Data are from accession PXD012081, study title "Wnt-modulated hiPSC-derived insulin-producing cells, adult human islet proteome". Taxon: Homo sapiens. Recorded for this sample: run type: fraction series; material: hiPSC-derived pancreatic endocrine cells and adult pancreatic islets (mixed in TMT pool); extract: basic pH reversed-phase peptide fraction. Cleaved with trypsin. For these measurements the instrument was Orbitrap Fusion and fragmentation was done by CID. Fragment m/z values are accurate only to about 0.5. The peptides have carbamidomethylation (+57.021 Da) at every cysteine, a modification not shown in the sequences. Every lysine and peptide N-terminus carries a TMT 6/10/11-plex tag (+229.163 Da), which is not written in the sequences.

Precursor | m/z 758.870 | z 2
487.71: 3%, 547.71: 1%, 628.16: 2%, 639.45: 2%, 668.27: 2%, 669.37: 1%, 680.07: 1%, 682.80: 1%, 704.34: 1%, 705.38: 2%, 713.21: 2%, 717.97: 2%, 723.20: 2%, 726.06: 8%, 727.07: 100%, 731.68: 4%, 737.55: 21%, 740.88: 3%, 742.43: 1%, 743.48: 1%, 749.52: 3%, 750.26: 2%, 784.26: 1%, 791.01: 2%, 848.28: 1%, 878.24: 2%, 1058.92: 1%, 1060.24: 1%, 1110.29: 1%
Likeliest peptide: INYEESMM(+15.99)VR
Reliability: 45%
Competing matches: INYEESM(+15.99)MVR, probability 45%
These differ only in where the modification sits.
From protein: Neuroguidin (NGDN, Q8NEJ9); Residues: 239-248; Protein's organism: Homo sapiens; Measured neutral mass: 1515.725 Da
Fragment assignments, assuming the first:
* 749.52 = b4